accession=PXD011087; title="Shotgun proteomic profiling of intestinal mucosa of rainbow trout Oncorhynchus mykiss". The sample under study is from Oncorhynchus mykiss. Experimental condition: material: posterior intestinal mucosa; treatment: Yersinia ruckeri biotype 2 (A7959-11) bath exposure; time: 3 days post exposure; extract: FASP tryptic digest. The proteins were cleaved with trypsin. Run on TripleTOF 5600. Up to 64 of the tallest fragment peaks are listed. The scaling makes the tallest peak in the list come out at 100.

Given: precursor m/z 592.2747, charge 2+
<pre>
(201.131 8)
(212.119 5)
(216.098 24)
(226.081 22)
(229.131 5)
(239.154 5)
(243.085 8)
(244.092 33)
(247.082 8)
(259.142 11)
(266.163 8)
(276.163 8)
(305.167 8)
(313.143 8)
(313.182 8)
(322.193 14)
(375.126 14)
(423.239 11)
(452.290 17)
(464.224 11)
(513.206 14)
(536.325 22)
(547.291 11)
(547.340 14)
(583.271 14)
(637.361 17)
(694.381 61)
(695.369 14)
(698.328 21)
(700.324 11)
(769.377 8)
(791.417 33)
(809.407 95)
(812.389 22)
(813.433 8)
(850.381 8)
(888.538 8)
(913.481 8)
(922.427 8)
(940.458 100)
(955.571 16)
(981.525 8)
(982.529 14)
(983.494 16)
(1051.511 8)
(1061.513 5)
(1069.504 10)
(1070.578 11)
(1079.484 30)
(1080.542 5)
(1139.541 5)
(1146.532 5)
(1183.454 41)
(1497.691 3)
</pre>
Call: NEMDGTLTFR
Match confidence: near certain, 99%
Elemental formula: C49H78N14O18S
Mass error: +0.8 ppm
Matched intensity: 53%
Bond coverage: 8 of 9
Observed mass: 1182.535 Da
Labelled peaks:
216.098 a2
226.081 b2-H2O
244.092 b2
305.167 y2-NH3
322.193 y2
375.126 b3
423.239 y3
536.325 y4
583.271 parent-H2O^2
637.361 y5
694.381 y6
791.417 y7-H2O
809.407 y7
922.427 y8-H2O
940.458 y8
1069.504 y9